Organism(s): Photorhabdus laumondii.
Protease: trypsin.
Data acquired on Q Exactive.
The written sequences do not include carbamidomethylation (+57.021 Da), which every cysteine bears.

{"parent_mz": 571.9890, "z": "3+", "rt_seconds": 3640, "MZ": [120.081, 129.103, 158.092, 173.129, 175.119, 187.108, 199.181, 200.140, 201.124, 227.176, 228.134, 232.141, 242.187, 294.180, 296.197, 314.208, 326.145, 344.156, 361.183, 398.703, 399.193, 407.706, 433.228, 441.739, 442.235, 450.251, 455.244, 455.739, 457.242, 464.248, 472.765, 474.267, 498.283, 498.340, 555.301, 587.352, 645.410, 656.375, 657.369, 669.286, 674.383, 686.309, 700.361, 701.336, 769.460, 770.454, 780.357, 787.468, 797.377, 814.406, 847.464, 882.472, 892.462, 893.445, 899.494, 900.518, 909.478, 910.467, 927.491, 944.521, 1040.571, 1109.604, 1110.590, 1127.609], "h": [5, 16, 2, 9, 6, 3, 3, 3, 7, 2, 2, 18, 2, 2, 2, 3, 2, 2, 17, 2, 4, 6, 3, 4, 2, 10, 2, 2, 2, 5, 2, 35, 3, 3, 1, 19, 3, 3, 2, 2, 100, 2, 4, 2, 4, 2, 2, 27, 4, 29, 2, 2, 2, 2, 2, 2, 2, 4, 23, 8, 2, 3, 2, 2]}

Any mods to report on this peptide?
No, none.

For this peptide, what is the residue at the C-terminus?
R = arginine.

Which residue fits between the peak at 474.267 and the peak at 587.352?
The separation is 113.085, consistent with leucine or isoleucine (L/I) at residue mass 113.084.

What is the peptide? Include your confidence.
#1 LKGNTGENLLSLLEGR, 95%

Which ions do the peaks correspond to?
| m/z | ion |
|---|---|
| 175.12 | y1 |
| 232.14 | y2 |
| 361.18 | y3 |
| 474.27 | y4 |
| 587.35 | y5 |
| 294.18 | y5 2+ |
| 674.38 | y6 |
| 787.47 | y7 |
| 242.19 | b2 |
| 700.36 | b7 |
| 814.41 | b8 |
| 407.71 | b8 2+ |
| 927.49 | b9 |
| 464.25 | b9 2+ |
| 1040.57 | b10 |
| 1127.61 | b11 |
| 158.09 | y1-NH3 |
| 344.16 | y3-NH3 |
| 457.24 | y4-NH3 |
| 656.38 | y6-H2O |
| 769.46 | y7-H2O |
| 797.38 | b8-NH3 |
| 398.70 | b8-H2O 2+ |
| 399.19 | b8-NH3 2+ |
| 909.48 | b9-H2O |
| 910.47 | b9-NH3 |
| 455.24 | b9-H2O 2+ |
| 455.74 | b9-NH3 2+ |
| 1109.60 | b11-H2O |
| 555.30 | b11-H2O 2+ |
| 899.49 | a9 |
| 173.13 | int(LS-CO) |
| 199.18 | int(LL-CO) |
| 200.14 | int(NL-CO) |
| 201.12 | int(LS) |
| 227.18 | int(LL) |
| 228.13 | int(NL) |
| 296.20 | int(LLS-H2O) |
| 314.21 | int(LLS) |
| 657.37 | y6-H2O isotope |
| 770.45 | y7-H2O isotope |
| 1110.59 | b11-H2O isotope |
Apparently also in the isolation window: QDDKFNLTELHPSDFPLLR (4+, m/z 572.05): y4 498.34, y5 645.41, y7 847.46, y8 944.52